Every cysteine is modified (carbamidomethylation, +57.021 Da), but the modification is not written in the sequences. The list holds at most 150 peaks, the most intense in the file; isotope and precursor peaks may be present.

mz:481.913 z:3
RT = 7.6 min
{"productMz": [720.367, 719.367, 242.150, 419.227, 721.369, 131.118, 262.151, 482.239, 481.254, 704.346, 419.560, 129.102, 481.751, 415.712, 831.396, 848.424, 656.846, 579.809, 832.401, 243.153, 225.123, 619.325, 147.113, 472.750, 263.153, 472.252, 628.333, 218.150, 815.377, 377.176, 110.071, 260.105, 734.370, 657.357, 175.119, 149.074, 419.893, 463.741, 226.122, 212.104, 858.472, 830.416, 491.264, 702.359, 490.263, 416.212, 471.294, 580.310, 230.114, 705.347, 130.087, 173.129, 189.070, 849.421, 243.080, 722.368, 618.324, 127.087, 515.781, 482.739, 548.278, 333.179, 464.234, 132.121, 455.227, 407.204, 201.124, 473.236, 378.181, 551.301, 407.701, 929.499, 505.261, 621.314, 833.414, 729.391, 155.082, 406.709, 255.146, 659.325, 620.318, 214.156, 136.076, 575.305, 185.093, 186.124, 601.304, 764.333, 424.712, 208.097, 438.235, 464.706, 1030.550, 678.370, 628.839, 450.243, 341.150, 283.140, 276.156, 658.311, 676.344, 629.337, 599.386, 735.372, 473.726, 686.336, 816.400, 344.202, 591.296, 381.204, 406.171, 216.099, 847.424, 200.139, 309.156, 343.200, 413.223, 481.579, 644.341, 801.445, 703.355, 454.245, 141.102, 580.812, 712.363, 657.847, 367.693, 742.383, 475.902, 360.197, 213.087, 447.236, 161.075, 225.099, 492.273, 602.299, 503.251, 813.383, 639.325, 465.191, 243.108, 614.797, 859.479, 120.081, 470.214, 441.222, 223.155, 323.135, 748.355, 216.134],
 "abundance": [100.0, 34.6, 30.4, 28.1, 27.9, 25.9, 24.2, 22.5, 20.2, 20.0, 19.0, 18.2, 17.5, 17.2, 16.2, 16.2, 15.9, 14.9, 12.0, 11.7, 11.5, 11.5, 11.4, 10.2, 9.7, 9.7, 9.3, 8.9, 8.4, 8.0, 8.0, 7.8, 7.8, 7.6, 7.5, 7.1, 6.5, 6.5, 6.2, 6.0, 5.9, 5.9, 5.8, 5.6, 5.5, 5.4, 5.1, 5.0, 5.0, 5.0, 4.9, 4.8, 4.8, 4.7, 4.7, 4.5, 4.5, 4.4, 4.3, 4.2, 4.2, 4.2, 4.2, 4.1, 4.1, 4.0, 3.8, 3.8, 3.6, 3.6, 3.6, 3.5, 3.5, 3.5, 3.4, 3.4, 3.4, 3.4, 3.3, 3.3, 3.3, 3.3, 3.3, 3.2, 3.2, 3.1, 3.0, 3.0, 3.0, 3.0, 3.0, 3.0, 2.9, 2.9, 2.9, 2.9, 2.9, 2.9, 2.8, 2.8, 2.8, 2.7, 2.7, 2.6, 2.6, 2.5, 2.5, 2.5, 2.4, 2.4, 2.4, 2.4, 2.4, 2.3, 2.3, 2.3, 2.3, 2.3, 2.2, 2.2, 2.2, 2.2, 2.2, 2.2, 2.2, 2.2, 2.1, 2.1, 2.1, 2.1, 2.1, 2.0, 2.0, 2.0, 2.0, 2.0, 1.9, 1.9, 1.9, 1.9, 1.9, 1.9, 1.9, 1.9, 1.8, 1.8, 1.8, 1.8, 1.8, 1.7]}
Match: MGPGATAGSDKPNLK [0.90]
Elemental formula: C60H102N18O21S
Intensity explained: 20%
Backbone bonds with an ion: 11 of 14
Residues whose order the peaks leave open: S9-D10, P12-L14
Assignments:
129.10: y1-H2O
130.09: y1-NH3
147.11: y1
161.08: a2
189.07: b2
419.23: y13³⁺
419.56: y13³⁺ iso1
419.89: y13³⁺ iso2
438.24: y14³⁺
471.29: y4
475.90: precursor-H2O³⁺
515.78: y10²⁺
551.30: y11²⁺
579.81: y12²⁺
580.31: y12²⁺ iso1
580.81: y12²⁺ iso2
599.39: y5
619.33: y13-H2O²⁺
628.33: y13²⁺
628.84: y13²⁺ iso1
629.34: y13²⁺ iso2
656.85: y14²⁺
722.37: precursor²⁺
801.45: y7
858.47: y8
859.48: y8 iso1
929.50: y9
1030.55: y10
Probable second peptide in the scan: IQTQIDSR, 2+, precursor 480.76. Ions: y1 175.12, b2 242.15, y2 262.15, b3 343.20, y3 377.18, y4 490.26, y5 618.32, y6 719.37, y7 847.42

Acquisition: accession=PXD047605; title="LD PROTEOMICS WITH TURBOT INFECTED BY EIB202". Source organism: Scophthalmus maximus. Digestion was done with trypsin. MS instrument: Q Exactive HF | fragmentation: HCD.